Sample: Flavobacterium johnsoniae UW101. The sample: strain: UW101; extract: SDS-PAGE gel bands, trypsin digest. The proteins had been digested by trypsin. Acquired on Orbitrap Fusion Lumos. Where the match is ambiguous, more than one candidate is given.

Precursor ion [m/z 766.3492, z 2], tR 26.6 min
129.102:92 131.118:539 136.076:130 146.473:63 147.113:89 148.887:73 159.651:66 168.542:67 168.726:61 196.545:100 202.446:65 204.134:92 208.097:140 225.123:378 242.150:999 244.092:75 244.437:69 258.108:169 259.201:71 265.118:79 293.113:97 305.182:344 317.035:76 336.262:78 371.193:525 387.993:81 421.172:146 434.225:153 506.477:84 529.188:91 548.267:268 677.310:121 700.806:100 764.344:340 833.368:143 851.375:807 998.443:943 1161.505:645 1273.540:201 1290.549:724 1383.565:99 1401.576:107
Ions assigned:
* 129.102 = y1-H2O
* 136.076 = immonium Y
* 147.113 = y1
* 204.134 = y2
* 225.123 = b2-NH3
* 242.150 = b2
* 244.092 = internal-EN
* 258.108 = internal-QE
* 265.118 = internal-EY-CO
* 293.113 = internal-EY
* 305.182 = y3
* 371.193 = b3
* 421.172 = internal-QEY
* 434.225 = y4
* 548.267 = y5
* 677.310 = y6
* 700.806 = y12-H2O^2+
* 764.344 = y7
* 833.368 = y8-H2O
* 851.375 = y8
* 998.443 = y9
* 1161.505 = y10
* 1290.549 = y11
* 1401.576 = y12-NH3
Plausible peptides:
1. LQEYFSSENETGK: 0.99
Modified residues: none | Formula: C66H98N16O26 | Precursor mass error: +0.0 ppm | Matched intensity: 79% | Source protein: Luciferase-like monooxygenase (Fjoh_1983, A5FIF4) | Organism: Flavobacterium johnsoniae | Measured neutral mass: 1530.684 Da | Order taken from the database: L1-Q2